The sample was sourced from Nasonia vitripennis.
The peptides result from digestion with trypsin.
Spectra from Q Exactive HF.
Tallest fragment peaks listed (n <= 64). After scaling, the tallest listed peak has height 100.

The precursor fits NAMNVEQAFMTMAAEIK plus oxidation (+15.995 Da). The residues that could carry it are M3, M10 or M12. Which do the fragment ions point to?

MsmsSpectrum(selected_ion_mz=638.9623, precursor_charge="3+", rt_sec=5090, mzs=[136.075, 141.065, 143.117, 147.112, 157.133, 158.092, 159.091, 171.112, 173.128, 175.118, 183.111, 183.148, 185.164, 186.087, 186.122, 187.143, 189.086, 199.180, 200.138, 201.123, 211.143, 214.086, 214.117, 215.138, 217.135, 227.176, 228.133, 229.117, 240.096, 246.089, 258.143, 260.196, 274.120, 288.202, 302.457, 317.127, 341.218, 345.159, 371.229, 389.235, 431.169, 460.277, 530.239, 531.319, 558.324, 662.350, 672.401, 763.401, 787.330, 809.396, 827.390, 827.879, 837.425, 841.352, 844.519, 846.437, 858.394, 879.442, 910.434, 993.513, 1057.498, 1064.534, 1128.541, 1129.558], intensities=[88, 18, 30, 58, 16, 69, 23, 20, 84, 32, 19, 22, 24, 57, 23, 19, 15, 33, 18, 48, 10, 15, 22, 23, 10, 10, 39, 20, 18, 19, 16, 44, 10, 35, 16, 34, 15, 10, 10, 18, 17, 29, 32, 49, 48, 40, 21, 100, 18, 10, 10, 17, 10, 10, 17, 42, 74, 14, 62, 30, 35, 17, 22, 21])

The site of modification is M10; the peptide is NAMNVEQAFM(+15.99)TMAAEIK. The ions y6 at 662.350 and y7 at 763.401 fit M10 and not M12. The fragment evidence, b3 at 317.127, y8 at 910.434 and y9 at 1057.498, agrees with M10 but not with M3.

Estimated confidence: very high, 99%
Matched peaks:
147.112: y1
158.092: a2
186.087: b2
186.122: internal-NV-CO
201.123: internal-VE-CO
214.117: internal-NV
229.117: internal-VE
246.089: internal-MN
260.196: y2
274.120: internal-MAA
317.127: b3
345.159: internal-MNV
371.229: y3-H2O
389.235: y3
431.169: b4
460.277: y4
530.239: b5
531.319: y5
662.350: y6
763.401: y7
787.330: b7
841.352: b8-NH3
846.437: y8-CH4SO
910.434: y8
1057.498: y9
1128.541: y10